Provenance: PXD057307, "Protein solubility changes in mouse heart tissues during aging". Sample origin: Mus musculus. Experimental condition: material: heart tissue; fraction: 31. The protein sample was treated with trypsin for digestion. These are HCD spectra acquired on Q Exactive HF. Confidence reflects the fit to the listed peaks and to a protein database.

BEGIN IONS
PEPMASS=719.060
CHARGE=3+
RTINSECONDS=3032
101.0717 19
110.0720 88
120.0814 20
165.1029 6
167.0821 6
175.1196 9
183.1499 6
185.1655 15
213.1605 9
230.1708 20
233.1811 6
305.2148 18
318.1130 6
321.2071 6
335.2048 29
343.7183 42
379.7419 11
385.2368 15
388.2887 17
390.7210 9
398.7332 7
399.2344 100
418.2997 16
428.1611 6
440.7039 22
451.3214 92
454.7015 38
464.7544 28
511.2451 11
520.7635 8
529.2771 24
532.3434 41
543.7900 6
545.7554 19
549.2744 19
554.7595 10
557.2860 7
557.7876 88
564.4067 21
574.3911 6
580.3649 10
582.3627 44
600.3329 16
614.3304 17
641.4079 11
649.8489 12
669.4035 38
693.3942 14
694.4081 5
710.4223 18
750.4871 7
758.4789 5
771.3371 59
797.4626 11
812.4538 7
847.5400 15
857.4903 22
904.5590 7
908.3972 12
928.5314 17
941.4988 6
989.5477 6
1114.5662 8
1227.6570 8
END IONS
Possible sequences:
* [+304.2071]-LNHQMEGLAFQMK[+304.2071] | confident, 99%
Elemental formula: C83[13C]14H157N21[15N]4O25S2
Intensity explained: 63%
Bonds covered: 12 of 12
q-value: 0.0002
From protein: Apolipoprotein A-IV (Apoa4, P06728)
Residues: 234-246
Observed mass: 2154.158 Da
Residues the ladder does not order: none
Fragment ions: imm. Q 101.0717; imm. H 110.0720; imm. F 120.0814; whole tag 305.2148; internal MEG 318.1130; b3++ 335.2048; b4-NH3++ 390.7210; b4++ 399.2344; b1 418.2997; y1 451.3214; b5++ 464.7544; b6-NH3++ 520.7635; b6++ 529.2771; b2 532.3434; b7-NH3++ 549.2744; b7++ 557.7876; y2 582.3627; b8++ 614.3304; a3 641.4079; b9++ 649.8489; b3 669.4035; y3-NH3 693.3942; y3 710.4223; b4 797.4626; y4 857.4903; y5 928.5314; b7 1114.5662; b8 1227.6570